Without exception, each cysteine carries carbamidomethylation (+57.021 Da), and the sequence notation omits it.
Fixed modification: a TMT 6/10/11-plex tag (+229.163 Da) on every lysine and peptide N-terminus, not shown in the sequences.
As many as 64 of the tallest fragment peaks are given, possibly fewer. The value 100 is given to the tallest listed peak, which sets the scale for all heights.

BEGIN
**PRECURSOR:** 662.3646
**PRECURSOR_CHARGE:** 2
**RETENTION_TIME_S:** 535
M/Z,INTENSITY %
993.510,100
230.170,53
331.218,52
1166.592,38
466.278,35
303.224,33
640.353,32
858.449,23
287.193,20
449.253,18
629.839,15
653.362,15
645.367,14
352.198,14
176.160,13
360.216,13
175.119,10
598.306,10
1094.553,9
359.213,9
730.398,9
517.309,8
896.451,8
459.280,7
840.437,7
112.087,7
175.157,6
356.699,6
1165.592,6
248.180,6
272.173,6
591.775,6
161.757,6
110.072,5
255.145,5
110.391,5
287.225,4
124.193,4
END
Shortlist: {"TPGSASQPPPR": "99%"}
Monoisotopic mass: 1322.7146 Da
Mass error: +0.1 ppm
Backbone bonds with an ion: 6 of 10
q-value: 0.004
Source protein: Dematin (DMTN, A0A8V0Z6M8)
Position in protein: 108-118
Organism: Gallus gallus
Residues the ladder does not order: G3-S6
Marked peaks:
- 112.087: imm. R-NH3
- 175.119: y1
- 230.170: intact tag
- 255.145: y2-NH3
- 272.173: y2
- 303.224: a1
- 331.218: b1
- 352.198: y3-NH3
- 449.253: y4-NH3
- 466.278: y4
- 653.362: precursor-H2O 2+
- 730.398: b6
- 840.437: b7-H2O
- 858.449: b7
- 896.451: y9
- 993.510: y10

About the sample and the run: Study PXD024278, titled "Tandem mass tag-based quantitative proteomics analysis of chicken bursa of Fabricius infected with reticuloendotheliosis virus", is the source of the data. organism=Gallus gallus. Sample details: strain: specific-pathogen-free chicken; material: bursa of Fabricius; fraction: 5. The enzyme used for digestion was trypsin. The fragmentation method was HCD, and the measurements were made on Q Exactive Plus.